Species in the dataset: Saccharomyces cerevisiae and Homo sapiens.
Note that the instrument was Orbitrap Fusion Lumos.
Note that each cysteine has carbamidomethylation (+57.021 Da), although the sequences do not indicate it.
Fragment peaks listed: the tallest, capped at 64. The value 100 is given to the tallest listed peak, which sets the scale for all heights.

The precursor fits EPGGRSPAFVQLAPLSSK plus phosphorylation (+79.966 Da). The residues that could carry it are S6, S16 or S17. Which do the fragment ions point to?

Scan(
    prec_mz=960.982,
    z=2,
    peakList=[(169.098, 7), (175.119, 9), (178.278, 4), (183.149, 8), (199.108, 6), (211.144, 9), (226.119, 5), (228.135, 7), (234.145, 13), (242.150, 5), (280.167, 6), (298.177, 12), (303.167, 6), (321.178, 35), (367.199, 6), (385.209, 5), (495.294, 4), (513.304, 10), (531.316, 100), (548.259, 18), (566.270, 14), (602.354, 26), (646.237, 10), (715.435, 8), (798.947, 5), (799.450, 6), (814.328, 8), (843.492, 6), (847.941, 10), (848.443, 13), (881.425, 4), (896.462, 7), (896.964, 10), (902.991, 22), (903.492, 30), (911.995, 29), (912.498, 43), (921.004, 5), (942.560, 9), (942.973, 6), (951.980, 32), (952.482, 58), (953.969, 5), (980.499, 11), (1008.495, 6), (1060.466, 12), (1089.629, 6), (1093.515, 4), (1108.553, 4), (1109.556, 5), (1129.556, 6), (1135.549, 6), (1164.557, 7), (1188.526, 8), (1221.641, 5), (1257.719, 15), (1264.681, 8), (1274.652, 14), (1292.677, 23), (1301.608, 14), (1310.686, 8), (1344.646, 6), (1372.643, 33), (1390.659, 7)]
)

The modification resides on S6; written in full, EPGGRS[+79.9663]PAFVQLAPLSSK. Placement on S6 fits y3 at 321.178, y5 at 531.316 and y6 at 602.354; placement on S16 does not. y3 at 321.178, y5 at 531.316 and y6 at 602.354: consistent with S6, not with S17.

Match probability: 99%
Peak identities: int. PA = 169.098 | int. PL-CO = 183.149 | a2 = 199.108 | int. PL = 211.144 | int. VQ = 228.135 | y2 = 234.145 | int. QL = 242.150 | int. PLS-H2O = 280.167 | int. PLS = 298.177 | y3-H2O = 303.167 | y3 = 321.178 | int. PLSS = 385.209 | y5-H2O = 513.304 | y5 = 531.316 | b6-H3PO4 = 566.270 | y6 = 602.354 | b6-H2O = 646.237 | y7 = 715.435 | y16-H3PO4^2 = 798.947 | y16-H3PO4^2 M+1 = 799.450 | b8-H2O = 814.328 | y8 = 843.492 | y16^2 = 847.941 | y16^2 M+1 = 848.443 | b9-H3PO4 = 881.425 | y17^2 = 896.462 | y17^2 M+1 = 896.964 | prec-H3PO4^2 = 911.995 | prec-H3PO4^2 M+1 = 912.498 | y9 = 942.560 | prec-H2O^2 = 951.980 | prec-NH3^2 = 952.482 | b10-H3PO4 = 980.499 | b10-H2O = 1060.466 | y10 = 1089.629 | b11-H3PO4 = 1108.553 | b11-H3PO4 M+1 = 1109.556 | b11-H2O = 1188.526 | b12-H3PO4 = 1221.641 | y12 = 1257.719 | b13-H3PO4 = 1292.677 | b12-H2O = 1301.608 | b13-H2O = 1372.643 | b13 = 1390.659